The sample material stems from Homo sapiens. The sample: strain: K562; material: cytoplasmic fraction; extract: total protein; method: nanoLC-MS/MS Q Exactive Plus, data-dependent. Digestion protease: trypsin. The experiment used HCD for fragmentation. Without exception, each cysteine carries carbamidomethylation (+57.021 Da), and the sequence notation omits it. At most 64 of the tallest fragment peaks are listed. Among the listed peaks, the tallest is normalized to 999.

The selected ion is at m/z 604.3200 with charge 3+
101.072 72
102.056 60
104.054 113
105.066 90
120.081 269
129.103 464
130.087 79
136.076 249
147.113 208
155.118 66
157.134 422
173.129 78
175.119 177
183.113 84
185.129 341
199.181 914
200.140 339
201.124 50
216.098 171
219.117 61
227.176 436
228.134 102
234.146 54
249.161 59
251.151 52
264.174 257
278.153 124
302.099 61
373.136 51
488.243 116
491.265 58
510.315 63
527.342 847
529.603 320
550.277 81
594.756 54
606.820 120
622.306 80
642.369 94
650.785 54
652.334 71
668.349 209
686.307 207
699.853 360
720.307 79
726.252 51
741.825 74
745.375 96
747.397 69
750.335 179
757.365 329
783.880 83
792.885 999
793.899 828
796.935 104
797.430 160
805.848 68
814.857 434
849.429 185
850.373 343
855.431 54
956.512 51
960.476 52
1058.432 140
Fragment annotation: 792.885 y14++ | 199.181 a2 | 527.342 y4 | 227.176 b2 | 699.853 y12++ | 757.365 y13++ | 264.174 y4++ | 849.429 y15++ | 175.119 y1 | 606.820 y10++ | 642.369 y5 | 783.880 y14-H2O++ | 550.277 y9++ | 101.072 immonium Q | 510.315 y4-NH3 | 302.099 N(deam)GE internal | 102.056 immonium E | 373.136 AN(deam)GE internal
Plausible peptides: {"ILAN(deam)GEIVQDDDPRVR": 0.90}
Modified residues: deamidation on N4
Monoisotopic mass: 1809.9221 Da
Intensity explained: 41%
Bonds covered: 9 of 15
Source protein: Protein FAM241B (FAM241B, Q96D05)
Observed mass: 1809.938 Da